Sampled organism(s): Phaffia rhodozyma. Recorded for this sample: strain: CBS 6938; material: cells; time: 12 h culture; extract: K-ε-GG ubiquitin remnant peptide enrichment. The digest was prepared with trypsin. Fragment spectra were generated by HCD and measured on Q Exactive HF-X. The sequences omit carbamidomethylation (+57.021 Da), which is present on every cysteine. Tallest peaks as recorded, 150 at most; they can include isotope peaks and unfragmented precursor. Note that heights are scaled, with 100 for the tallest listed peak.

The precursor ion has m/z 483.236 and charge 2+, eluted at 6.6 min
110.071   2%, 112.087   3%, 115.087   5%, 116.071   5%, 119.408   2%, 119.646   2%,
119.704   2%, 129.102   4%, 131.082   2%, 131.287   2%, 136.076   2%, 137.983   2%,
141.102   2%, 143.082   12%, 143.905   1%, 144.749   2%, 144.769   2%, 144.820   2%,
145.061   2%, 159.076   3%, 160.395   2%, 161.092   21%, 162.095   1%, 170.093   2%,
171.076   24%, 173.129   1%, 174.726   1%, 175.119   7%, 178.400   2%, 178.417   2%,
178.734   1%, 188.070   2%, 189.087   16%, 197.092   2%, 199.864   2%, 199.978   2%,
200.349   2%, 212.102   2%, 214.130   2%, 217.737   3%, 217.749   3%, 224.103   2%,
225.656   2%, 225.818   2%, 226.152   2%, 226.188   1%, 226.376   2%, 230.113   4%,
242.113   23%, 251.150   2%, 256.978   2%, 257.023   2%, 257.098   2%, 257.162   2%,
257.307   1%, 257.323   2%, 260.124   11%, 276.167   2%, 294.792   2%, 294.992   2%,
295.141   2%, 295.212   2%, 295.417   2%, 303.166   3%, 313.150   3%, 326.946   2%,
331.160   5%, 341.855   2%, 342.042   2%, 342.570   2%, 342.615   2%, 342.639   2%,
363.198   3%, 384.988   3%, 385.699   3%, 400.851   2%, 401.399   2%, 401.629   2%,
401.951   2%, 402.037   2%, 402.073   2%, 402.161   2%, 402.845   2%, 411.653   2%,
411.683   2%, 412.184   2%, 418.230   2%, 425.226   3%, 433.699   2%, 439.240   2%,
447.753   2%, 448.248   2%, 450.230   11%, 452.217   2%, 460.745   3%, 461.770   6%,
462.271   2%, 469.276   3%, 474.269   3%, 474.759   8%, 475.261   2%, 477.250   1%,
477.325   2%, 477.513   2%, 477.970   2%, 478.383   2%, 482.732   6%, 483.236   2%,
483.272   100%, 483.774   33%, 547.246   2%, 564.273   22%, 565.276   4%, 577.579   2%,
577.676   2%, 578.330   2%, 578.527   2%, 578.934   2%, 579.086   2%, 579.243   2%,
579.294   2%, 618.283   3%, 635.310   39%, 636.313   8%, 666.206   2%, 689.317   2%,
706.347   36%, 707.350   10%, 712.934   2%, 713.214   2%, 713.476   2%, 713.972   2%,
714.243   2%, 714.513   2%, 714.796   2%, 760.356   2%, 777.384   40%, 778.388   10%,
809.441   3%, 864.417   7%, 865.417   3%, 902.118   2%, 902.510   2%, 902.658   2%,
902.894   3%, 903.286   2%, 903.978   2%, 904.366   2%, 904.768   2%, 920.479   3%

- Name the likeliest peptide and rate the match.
  TSAAANSSTR - secure

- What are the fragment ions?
  R-NH3 immonium at 112.09, internal AA-CO at 115.09, internal SA-CO at 131.08, internal AA at 143.08, internal SA at 159.08, a2 at 161.09, a2 13C at 162.10, b2-H2O at 171.08, y1 at 175.12, b2 at 189.09, internal SAA-H2O at 212.10, internal SAA at 230.11, b3-H2O at 242.11, b3 at 260.12, y2 at 276.17, a4 at 303.17, b4-H2O at 313.15, b4 at 331.16, y3 at 363.20, y4 at 450.23, prec++ at 483.24, y5-NH3 at 547.25, y5 at 564.27, y5 13C at 565.28, y6-NH3 at 618.28, y6 at 635.31, y6 13C at 636.31, y7-NH3 at 689.32, y7 at 706.35, y7 13C at 707.35, y8-NH3 at 760.36, y8 at 777.38, y8 13C at 778.39, y9 at 864.42, y9 13C at 865.42

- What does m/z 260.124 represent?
  The signal at m/z 260.124 corresponds to b3, namely the first 3 residues (TSA), charge 1+.

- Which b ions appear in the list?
  b2, b3 and b4.

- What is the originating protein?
  Uncharacterized protein (A0A0F7SHM0), residues 84 to 93.

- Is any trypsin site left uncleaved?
  Missed sites: 0.